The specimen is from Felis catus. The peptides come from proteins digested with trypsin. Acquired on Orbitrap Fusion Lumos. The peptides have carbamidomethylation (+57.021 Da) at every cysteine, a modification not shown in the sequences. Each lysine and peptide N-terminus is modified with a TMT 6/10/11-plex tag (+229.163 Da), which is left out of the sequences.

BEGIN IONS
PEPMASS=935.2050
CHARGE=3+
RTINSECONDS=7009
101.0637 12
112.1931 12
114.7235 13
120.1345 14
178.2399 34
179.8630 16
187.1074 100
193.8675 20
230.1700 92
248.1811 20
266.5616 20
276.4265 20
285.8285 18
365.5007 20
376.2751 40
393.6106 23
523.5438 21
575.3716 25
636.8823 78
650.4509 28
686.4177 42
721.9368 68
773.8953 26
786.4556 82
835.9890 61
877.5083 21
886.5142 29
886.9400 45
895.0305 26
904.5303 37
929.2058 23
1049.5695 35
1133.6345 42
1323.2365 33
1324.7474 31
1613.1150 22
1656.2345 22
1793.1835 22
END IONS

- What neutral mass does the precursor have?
  Evaluating 3 × (m/z − 1.00728) gives 2802.593 Da.

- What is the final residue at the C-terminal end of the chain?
  Lysine (K)

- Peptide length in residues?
  19 residues in total.

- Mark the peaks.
  230.1700 → cleaved tag
376.2751 → y1
575.3716 → y3
636.8823 → b7 2+
686.4177 → b8 2+
721.9368 → b9 2+
786.4556 → b10 2+
835.9890 → b11 2+
877.5083 → b12-H2O 2+
886.5142 → b12 2+
904.5303 → y6
929.2058 → prec-H2O 3+
1049.5695 → b15-H2O 2+
1133.6345 → y8

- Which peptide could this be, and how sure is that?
  1. LESEKLNVAEVTQSEIAQK | firm, 99%

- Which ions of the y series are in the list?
  y1, y3, y6 and y8.

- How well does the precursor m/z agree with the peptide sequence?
  Calculated m/z: 935.2055; error: -0.6 ppm.